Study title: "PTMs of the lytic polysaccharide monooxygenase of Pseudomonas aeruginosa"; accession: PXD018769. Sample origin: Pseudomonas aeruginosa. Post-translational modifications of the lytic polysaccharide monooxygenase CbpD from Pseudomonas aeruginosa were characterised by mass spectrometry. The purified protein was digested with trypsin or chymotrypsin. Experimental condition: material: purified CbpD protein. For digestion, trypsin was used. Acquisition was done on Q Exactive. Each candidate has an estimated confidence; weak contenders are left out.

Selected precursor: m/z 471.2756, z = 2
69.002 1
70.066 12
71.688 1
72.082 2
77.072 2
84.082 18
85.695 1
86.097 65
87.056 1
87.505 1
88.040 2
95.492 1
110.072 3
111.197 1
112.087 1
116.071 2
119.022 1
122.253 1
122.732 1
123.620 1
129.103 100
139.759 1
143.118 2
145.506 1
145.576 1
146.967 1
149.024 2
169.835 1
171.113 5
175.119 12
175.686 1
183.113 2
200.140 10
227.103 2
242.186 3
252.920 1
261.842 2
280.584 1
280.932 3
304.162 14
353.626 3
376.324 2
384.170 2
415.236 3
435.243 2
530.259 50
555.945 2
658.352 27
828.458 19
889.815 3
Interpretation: LGIKPEER 99%
Modifications: none; Chemical formula: C41H72N12O13; Bonds covered: 6 of 7; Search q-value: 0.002; Source protein: Biotin synthase (bioB, Q9I618); Organism: Pseudomonas aeruginosa; Measured neutral mass: 940.537 Da; Order not shown by the fragments: P5-E6
Interpreted peaks: 86.097 (imm(L/I)), 530.259 (y4+), 658.352 (y5+), 828.458 (y7+), 84.082 (imm(K-NH3)), 304.162 (y2+), 175.119 (y1+), 70.066 (imm(P)), 171.113 (b2+), 242.186 (internal IK), 143.118 (a2+), 227.103 (internal PE), 112.087 (imm(R-NH3))